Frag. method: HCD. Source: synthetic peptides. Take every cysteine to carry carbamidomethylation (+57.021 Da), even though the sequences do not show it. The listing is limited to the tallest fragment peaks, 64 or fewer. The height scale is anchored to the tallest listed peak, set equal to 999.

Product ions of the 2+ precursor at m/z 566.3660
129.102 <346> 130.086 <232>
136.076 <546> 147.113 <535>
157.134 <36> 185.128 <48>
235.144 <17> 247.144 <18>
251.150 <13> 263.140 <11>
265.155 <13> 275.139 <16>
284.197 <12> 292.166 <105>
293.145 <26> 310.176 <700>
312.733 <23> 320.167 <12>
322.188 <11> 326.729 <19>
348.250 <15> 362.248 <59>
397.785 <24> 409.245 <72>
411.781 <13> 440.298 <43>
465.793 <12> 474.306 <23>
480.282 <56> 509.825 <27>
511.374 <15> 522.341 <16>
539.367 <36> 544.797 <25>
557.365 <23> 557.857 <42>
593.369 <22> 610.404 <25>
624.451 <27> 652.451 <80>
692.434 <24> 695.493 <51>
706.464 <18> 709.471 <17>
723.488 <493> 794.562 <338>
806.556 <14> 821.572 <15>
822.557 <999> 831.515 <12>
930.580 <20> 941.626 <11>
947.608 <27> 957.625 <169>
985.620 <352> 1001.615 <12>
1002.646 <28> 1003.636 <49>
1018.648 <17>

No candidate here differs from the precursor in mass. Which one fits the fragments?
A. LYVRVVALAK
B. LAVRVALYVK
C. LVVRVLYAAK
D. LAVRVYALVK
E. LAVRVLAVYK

Answer: E
b and y ions with a match: 4 for A, 16 for B, 5 for C, 12 for D and 21 for E.

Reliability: 99%
Interpreted peaks:
b8 822.557
y2 310.176
Y immonium 136.076
y1 147.113
b7 723.488
b9 985.620
y1-H2O 129.102
a8 794.562
y1-NH3 130.086
a9 957.625
y2-H2O 292.166
b6 652.451
y3 409.245
b7++ 362.248
y4 480.282
a7 695.493
b2 185.128
b4 440.298
precursor-NH3++ 557.857
b5 539.367
a2 157.134
y8 947.608
a6 624.451
y9++ 509.825
y6 692.434
y8++ 474.306
precursor-H2O++ 557.365
y5 593.369
y8-NH3 930.580
b6++ 326.729
b7-NH3 706.464
int(VY-CO) 235.144
y9 1018.648
b5-NH3 522.341
a5 511.374
b8++ 411.781
y8-NH3++ 465.793
y9-NH3 1001.615
y7-NH3 831.515
b3 284.197
int(VY) 263.140